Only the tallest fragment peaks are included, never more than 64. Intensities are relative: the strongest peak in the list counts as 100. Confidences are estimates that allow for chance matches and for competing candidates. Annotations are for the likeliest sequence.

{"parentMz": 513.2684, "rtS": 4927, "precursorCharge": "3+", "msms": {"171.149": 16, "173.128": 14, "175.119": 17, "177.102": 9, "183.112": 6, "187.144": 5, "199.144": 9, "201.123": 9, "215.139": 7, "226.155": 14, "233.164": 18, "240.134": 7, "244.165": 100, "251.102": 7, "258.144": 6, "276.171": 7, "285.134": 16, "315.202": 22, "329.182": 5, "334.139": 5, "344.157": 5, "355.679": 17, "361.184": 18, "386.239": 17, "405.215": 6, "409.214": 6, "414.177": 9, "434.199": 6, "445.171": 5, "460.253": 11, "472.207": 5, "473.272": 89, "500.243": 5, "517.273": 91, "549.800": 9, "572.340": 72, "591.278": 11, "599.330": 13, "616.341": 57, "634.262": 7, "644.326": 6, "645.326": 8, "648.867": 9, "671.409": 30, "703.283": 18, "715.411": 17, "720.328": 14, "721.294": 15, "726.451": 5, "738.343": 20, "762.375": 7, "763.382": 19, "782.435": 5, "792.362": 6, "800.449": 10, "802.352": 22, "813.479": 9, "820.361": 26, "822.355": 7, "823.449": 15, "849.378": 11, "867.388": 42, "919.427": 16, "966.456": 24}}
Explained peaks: y2 +PK (244.165), y3 +A (315.202), y4 +A (386.239), y5 +S (473.272), y6 +V (572.340), y7 +V (671.409), y8 +E (800.449), b2 +FK (276.171), b3 +E (405.215), b5 +EG (591.278), b6 +F (738.343), b7 +E (867.388), b7(2+) (434.199), b8 +V (966.456), y2-18 (226.155), y8-18 (782.435), b6-18 (720.328), b7-18 (849.378), int VV-28 (171.149), int VV (199.144), int AAP (240.134), int KE (258.144), int VSAA (329.182), int EGF (334.139)
Peptide: FKEEGFEVVSAAPK, 99%
Calculated monoisotopic mass: 1536.7824 Da; Error: +0.6 ppm; Explained intensity: 49%; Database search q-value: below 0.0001; From protein: Protease I (pfpI, O66869); Taxon: Aquifex aeolicus
Likely co-fragmented peptide: FHEGYSVVVGVGER (3+), giving y1 (175.119), b2 (285.134), y3 (361.184), b3 (414.177), y4 (460.253), y5 (517.273), y6 (616.341), b5 (634.262), y7 (715.411), b6 (721.294), b7 (820.361), b8 (919.427)

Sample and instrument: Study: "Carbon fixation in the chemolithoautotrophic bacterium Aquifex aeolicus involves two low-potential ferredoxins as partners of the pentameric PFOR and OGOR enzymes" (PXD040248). Species sampled: Aquifex aeolicus. Cells lysed, total soluble and membrane proteins solubilised in 5% SDS, trypsin digested on S-Trap micro columns; nano-LC C18 (EASY-spray) on Q Exactive Plus, top-10 data-dependent acquisition, Proteome Discoverer/Sequest search. Recorded for this sample: strain: VF5; material: cells; medium: SME mineral medium with thiosulfate under H2/CO2; time: late exponential phase; extract: total protein extract (5% SDS), S-Trap digestion. Digestion protease: trypsin. Fragmentation type: HCD.